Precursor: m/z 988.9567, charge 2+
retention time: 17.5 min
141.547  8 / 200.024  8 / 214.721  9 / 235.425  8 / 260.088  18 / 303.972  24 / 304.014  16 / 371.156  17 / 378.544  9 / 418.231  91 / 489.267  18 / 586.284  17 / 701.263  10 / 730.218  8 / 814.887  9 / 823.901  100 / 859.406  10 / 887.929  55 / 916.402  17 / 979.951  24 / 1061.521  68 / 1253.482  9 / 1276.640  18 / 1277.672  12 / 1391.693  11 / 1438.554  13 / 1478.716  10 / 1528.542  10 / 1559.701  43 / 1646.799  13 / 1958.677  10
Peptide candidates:
1. SDGAPASDSKPSSTEAAPSSK | probable
Modified residues: none
Error: +0.9 ppm
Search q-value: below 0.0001
Species: Bos taurus
Order not shown by the fragments: S1-D2, P5-A6, S9-K10, P11-A16, P18-K21
Labelled peaks: 418.23 is y4, 489.27 is y5 +A, 1061.52 is y11, 1276.64 is y13 +SK, 1391.69 is y14 +D, 1478.72 is y15 +S, 1646.80 is y17 +PA, 823.90 is y17^2+, 859.41 is y18^2+ +A, 887.93 is y19^2+ +G, 260.09 is b3 +SDG, 701.26 is b8, 916.40 is b10 +SK, 1559.70 is b17, 814.89 is y17-H2O^2+, 979.95 is precursor-H2O^2+, 371.16 is internal PASD, 586.28 is internal PASDSK

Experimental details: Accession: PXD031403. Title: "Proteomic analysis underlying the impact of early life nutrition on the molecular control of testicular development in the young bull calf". The sample comes from Bos taurus. Experimental condition: material: testes parenchyma. Cleavage enzyme: trypsin. Mass spectrometer: Q Exactive. Fragmentation method: HCD.